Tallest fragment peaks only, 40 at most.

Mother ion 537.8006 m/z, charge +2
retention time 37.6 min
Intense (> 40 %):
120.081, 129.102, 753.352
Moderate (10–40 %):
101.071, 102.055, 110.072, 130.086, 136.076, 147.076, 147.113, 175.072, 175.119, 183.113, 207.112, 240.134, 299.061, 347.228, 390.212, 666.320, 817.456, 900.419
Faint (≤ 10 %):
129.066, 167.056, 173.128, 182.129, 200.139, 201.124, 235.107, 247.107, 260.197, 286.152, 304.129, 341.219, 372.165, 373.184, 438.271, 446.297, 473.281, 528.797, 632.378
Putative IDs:
1. EKGQWVSLK (prob. 99%)
Modifications: none | Formula: C49H79N13O14 | Calculated mass: 1073.5869 Da | Error: -0.3 ppm | Backbone bonds with an ion: 7 of 8 | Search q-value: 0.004 | From protein: Large ribosomal subunit protein eL21 (RpL21, Q9V9M7) | Residues the ladder does not order: G3-Q4
Peak identities: 101.071 (imm(Q)), 102.055 (a1+), 129.102 (y1-H2O+), 130.086 (y1-NH3+), 147.113 (y1+), 240.134 (b2-H2O+), 260.197 (y2+), 347.228 (y3+), 372.165 (int GQW), 373.184 (int WVS), 446.297 (y4+), 473.281 (y8++), 528.797 (precursor-H2O++), 632.378 (y5+), 817.456 (y7+)

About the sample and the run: Biological source: Drosophila melanogaster. Peptides were produced with trypsin as the protease. Precursors were fragmented using HCD; instrument: Q Exactive.